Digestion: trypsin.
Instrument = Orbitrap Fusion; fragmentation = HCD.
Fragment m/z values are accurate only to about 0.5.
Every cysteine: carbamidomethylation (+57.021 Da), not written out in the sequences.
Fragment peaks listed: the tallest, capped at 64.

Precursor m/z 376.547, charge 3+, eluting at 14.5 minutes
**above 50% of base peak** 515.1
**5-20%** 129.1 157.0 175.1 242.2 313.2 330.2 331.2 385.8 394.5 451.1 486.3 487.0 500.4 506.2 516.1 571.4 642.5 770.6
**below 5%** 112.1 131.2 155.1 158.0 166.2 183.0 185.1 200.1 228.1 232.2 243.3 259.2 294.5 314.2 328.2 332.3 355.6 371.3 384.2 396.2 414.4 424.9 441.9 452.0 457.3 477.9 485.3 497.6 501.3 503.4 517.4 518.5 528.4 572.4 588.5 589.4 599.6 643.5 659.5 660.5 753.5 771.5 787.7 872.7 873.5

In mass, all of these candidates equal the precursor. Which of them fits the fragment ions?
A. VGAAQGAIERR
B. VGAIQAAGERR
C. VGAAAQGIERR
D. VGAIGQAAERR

(B)
Tally of matched b and y ions: 8 for A, 16 for B, 8 for C and 10 for D.

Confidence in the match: very high, 99%
What each peak is: {"y10++": 515.1, "y7++": 394.5, "b2+": 157.0, "y1+": 175.1, "y8++": 451.1, "y9++": 486.3, "y2+": 331.2, "y6++": 330.2, "a2+": 129.1, "b3+": 228.1, "y4+": 517.4, "a3+": 200.1}